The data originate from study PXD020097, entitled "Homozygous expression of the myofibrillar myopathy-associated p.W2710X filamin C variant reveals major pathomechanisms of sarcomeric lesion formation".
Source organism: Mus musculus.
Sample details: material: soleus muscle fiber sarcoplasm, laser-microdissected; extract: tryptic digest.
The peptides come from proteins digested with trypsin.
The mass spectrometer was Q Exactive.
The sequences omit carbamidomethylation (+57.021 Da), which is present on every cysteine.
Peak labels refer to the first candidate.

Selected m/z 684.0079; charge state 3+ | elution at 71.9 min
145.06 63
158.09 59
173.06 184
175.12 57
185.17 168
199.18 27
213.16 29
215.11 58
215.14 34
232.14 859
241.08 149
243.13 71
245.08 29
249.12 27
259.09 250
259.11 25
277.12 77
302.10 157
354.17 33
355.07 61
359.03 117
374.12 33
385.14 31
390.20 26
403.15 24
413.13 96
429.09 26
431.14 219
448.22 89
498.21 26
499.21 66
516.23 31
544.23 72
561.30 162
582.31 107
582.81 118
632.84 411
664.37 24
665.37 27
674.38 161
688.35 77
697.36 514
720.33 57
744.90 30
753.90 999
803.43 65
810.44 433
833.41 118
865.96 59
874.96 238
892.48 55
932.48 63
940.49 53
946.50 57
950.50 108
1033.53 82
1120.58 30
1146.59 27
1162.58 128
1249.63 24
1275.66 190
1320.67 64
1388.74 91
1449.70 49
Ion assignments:
753.90 y13^2
232.14 y2
697.36 y12^2
810.44 y14^2
632.84 y11^2
259.09 internal-EE
874.96 y15^2
431.14 b4
173.06 b2
561.30 y5
674.38 y6
302.10 b3
241.08 internal-EE-18
582.81 y10^2 M+1
950.50 y8
582.31 y10^2
413.13 b4-18
448.22 y4
688.35 y12-18^2
277.12 internal-FE
544.23 b5
243.13 internal-EI
803.43 y7
145.06 a2
932.48 y8-18
158.09 y1-17
865.96 y15-18^2
215.11 y2-17
175.12 y1
215.14 internal-LT
374.12 internal-DEE
516.23 a5
744.90 y13-18^2
245.08 internal-DE
1146.59 y10-17
249.12 internal-FE-28
390.20 internal-FEI
259.11 internal-FE-18
403.15 a4
Rank 1: GDEEIIETGRFEILTDGR
Reliability: 0.99
PTMs: none; Chemical formula: C87H140N24O33; Calculated mass: 2049.0015 Da; Error: +0.2 ppm; Intensity explained: 79%; Bonds covered: 14 of 17; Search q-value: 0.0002; Source protein: Titin (Ttn, A2ASS6); Position in protein: 14287-14304; Taxon: Mus musculus; Precursor neutral mass: 2049.002 Da; Residues the ladder does not order: G1-D2, G9-R10, T15-D16
Probably co-isolated: VIEFLEAEEVEVYEKPK [z=3] - b2 213.16, y5 664.37, y7 892.48, y9 1120.58, y10 1249.63, y11 1320.67, y12 1449.70